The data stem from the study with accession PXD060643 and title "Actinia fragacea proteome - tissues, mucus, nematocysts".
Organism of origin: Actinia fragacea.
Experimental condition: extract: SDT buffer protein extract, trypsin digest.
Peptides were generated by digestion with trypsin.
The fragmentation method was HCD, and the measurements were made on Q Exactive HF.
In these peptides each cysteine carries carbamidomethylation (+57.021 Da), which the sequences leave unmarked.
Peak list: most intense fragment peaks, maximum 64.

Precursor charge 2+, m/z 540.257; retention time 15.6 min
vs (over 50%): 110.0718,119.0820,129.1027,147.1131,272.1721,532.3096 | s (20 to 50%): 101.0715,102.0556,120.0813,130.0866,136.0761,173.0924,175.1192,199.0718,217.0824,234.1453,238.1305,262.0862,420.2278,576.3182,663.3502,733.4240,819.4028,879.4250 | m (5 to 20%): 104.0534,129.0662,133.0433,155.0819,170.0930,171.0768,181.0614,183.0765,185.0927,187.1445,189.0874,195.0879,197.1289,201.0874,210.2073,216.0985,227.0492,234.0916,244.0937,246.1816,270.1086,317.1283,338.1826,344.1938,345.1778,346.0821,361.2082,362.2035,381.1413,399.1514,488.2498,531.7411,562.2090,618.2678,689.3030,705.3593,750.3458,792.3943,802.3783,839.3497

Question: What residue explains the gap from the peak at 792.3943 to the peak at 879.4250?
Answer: Between the peaks lies a gap of 87.0307, matching serine (S), for which the residue mass is 87.0320.

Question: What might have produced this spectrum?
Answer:
  EASEMGIQSK | 99%

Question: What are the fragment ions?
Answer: 129.1027: y1-H2O | 147.1131: y1 | 532.3096: y5 | 663.3502: y6 | 173.0924: a2 | 102.0556: a1 | 130.0866: y1-NH3 | 101.0715: immonium Q | 879.4250: y8 | 234.1453: y2 | 345.1778: y3-NH3 | 399.1514: b4-H2O | 362.2035: y3 | 104.0534: immonium M | 201.0874: b2 | 270.1086: b3-H2O | 183.0765: b2-H2O | 344.1938: y3-H2O | 792.3943: y7 | 531.7411: precursor-NH3++

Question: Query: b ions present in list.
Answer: b2.

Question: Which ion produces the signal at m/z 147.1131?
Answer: The identity of the m/z 147.1131 peak is y1: the last residue (K), charge 1+.

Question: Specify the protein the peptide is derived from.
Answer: Microtubule-associated protein Jupiter (LOC116295621, A0A6P8HVG6, Actinia tenebrosa), residues 57 to 66.

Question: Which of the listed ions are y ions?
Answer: y1, y2, y3, y5, y6, y7 and y8.